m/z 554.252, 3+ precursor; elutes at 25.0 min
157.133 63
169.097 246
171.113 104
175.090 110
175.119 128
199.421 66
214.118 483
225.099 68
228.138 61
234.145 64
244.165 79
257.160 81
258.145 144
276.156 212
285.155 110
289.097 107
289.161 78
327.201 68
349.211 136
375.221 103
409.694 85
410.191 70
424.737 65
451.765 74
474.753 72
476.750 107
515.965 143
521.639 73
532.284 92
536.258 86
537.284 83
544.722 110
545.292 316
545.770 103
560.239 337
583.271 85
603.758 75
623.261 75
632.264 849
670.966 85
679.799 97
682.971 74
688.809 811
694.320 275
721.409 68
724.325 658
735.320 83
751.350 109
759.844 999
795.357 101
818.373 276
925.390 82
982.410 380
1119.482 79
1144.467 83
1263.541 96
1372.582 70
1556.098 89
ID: AAAALGSHGSC(cam)SSEVEK
Confidence in the match: fairly high, 90%
Other candidates: none found
Matched intensity: 61%
Cleavages seen: 11 of 16
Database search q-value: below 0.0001
Measured neutral mass: 1659.734 Da
Order not fixed by the main ion series: S10-E14, E16-K17
Peak assignments:
157.133 63 ?
169.097 246 ?
171.113 104 internal LG
175.090 110 ?
175.119 128 ?
199.421 66 ?
214.118 483 b3
225.099 68 internal SH
228.138 61 ?
234.145 64 ?
244.165 79 ?
257.160 81 a4
258.145 144 y2-H2O
276.156 212 y2
285.155 110 b4
289.097 107 ?
289.161 78 ?
327.201 68 internal AAAL
349.211 136 ?
375.221 103 y3
409.694 85 ?
410.191 70 ?
424.737 65 ?
451.765 74 ?
474.753 72 ?
476.750 107 ?
515.965 143 ?
521.639 73 ?
532.284 92 ?
536.258 86 ?
537.284 83 ?
544.722 110 ?
545.292 316 ?
545.770 103 ?
560.239 337 y10²⁺
583.271 85 ?
603.758 75 y11²⁺
623.261 75 y12-H2O²⁺
632.264 849 y12²⁺
670.966 85 ?
679.799 97 y13-H2O²⁺
682.971 74 ?
688.809 811 y13²⁺
694.320 275 ?
721.409 68 ?
724.325 658 y14²⁺
735.320 83 ?
751.350 109 ?
759.844 999 y15²⁺
795.357 101 y16²⁺
818.373 276 ?
925.390 82 y8
982.410 380 y9
1119.482 79 y10
1144.467 83 ?
1263.541 96 y12
1372.582 70 ?
1556.098 89 ?

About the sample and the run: The sample was taken from Cricetulus griseus. Cells were lysed in RIPA buffer with sonication, then digested with trypsin by semi-automated SP3. Peptides were separated by nano C18 reversed-phase LC with a 150 min gradient and analysed by Orbitrap DDA (top 20 HCD) in positive mode. Recorded for this sample: strain: CHO-K1 (monoclonal antibody producing); material: cells; medium: SFM-II; treatment: temperature shift to 31 °C. Digestion was done with trypsin. MS2 spectra: HCD, acquired on Orbitrap Eclipse.